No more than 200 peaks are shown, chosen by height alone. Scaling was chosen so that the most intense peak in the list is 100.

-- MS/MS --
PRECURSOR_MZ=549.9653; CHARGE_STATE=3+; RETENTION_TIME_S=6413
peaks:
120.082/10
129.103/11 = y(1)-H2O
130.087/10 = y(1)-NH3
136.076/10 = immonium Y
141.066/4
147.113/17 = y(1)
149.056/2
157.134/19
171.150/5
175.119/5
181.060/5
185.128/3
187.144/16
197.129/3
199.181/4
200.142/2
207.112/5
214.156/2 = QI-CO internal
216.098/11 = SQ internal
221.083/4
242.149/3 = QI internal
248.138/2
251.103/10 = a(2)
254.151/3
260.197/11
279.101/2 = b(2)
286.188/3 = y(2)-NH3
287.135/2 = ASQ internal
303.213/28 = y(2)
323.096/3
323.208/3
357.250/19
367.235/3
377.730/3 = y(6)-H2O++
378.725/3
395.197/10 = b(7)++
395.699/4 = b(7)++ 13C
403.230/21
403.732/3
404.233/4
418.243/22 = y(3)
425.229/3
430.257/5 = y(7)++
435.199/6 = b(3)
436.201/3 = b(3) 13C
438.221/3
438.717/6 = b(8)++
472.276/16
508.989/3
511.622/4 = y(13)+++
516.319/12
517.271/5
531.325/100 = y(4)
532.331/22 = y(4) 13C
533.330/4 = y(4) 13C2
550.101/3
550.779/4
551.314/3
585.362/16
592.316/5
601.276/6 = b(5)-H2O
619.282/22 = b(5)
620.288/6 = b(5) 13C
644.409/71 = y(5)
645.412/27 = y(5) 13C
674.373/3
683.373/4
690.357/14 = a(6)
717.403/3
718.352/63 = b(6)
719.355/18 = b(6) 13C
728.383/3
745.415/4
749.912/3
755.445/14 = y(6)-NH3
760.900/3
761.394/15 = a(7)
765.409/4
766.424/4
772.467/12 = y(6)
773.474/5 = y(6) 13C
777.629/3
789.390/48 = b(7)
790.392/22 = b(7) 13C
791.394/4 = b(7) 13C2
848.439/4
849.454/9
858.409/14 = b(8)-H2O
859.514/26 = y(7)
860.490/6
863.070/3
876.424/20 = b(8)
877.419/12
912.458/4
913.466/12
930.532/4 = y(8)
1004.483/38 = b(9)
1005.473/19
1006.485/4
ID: DYRPSVASQILDRK
How sure: almost certain
Elemental formula: C71H118N22O23
Calculated mass: 1646.8740 Da
Precursor error: +0.0 ppm
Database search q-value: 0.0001
Neutral mass: 1646.874 Da
Order not shown by the fragments: P4-S5

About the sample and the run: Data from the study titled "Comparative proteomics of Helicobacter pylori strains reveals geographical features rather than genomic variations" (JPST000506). Conditions of this sample: organism: Helicobacter pylori. Proteins were proteolysed with trypsin.